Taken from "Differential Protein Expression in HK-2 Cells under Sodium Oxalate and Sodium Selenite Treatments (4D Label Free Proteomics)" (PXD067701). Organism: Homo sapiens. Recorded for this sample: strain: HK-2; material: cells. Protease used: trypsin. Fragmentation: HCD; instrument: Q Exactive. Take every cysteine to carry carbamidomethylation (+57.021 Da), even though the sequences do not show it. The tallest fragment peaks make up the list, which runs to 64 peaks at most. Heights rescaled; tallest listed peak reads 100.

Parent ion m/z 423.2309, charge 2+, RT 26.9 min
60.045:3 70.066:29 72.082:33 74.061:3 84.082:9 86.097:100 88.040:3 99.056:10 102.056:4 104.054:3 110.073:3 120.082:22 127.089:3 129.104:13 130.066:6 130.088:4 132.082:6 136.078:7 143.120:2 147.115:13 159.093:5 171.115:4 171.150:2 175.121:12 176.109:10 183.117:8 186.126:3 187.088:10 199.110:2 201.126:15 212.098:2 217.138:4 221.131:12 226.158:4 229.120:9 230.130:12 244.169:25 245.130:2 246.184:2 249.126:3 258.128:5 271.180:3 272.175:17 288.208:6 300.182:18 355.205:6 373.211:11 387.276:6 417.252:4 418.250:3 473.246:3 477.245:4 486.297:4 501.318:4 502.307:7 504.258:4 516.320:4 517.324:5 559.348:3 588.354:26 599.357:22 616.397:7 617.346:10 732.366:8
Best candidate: LDIMEPK (0.99)
Mods: none | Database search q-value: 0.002 | From protein: 26S proteasome non-ATPase regulatory subunit 2 (PSMD2, Q13200) | Position in protein: 337-343 | Cleavage: one end was not made by the enzyme
Matched peaks:
- 86.097: immonium L/I
- 70.066: immonium P
- 244.169: y2
- 201.126: a2
- 147.115: y1
- 129.104: y1-H2O
- 373.211: y3
- 617.346: y5
- 229.120: b2
- 84.082: immonium K-NH3
- 732.366: y6
- 355.205: y3-H2O
- 130.088: y1-NH3
- 504.258: y4
- 102.056: immonium E
- 226.158: y2-H2O
- 88.040: immonium D
- 104.054: immonium M
- 473.246: b4